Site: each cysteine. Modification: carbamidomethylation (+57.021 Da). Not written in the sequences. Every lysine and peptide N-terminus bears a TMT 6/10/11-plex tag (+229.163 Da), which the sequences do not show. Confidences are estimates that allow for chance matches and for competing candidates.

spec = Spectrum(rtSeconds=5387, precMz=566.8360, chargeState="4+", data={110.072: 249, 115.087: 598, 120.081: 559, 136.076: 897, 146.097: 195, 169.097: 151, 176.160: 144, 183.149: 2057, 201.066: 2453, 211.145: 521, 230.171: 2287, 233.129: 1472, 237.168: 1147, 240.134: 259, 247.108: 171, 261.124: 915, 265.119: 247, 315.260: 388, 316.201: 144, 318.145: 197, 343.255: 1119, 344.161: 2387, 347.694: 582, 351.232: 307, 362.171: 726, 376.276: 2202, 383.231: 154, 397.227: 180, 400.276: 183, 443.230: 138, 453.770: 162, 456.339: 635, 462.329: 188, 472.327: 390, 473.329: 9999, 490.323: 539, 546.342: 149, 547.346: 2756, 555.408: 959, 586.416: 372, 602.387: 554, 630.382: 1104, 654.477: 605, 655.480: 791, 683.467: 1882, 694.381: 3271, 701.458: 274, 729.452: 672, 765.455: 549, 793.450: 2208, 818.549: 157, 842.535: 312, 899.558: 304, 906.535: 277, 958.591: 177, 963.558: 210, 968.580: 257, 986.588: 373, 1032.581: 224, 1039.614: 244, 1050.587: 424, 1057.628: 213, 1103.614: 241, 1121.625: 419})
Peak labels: 473.33 y2+, 694.38 b4+, 547.35 b3+, 344.16 internal PYT-H2O, 230.17 tag ion, 793.45 b5+, 376.28 y1+, 183.15 internal PL-CO, 683.47 y4+, 233.13 internal PY-CO, 237.17 y2++, 343.26 b1+, 630.38 b4-CH4SO+, 261.12 internal PY, 136.08 Imm-Y, 362.17 internal PYT, 729.45 b5-CH4SO+, 120.08 Imm-F, 765.46 a5+, 490.32 b2+, 211.15 internal PL, 1050.59 b8+, 1121.63 b9+, 315.26 a1+, 986.59 b8-CH4SO+, 586.42 y3+, 842.54 b6-CH4SO+, 899.56 b7-CH4SO+, 906.54 b6+, 265.12 internal YT, 1103.61 b9-H2O+, 1032.58 b8-H2O+, 1057.63 b9-CH4SO+, 963.56 b7+, 462.33 a2+, 247.11 internal YT-H2O, 169.10 internal AP
ID: LFGM(+15.99)VLGSAPYTVPLPK
Certainty: 99%
Calculated mass: 2263.3056 Da
Error: +4.1 ppm
Explained intensity: 80%
Bond coverage: 13 of 16
Protein: MICOS complex subunit Mic60 (Immt, Q8CAQ8)
Position in protein: 85-101
Protein's organism: Mus musculus
Order taken from the database: P10-V13

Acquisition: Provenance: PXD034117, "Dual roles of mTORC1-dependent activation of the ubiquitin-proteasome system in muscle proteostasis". Material from Mus musculus was analysed. Sample conditions: material: skeletal muscle. For digestion, trypsin was used. Run on Q Exactive HF.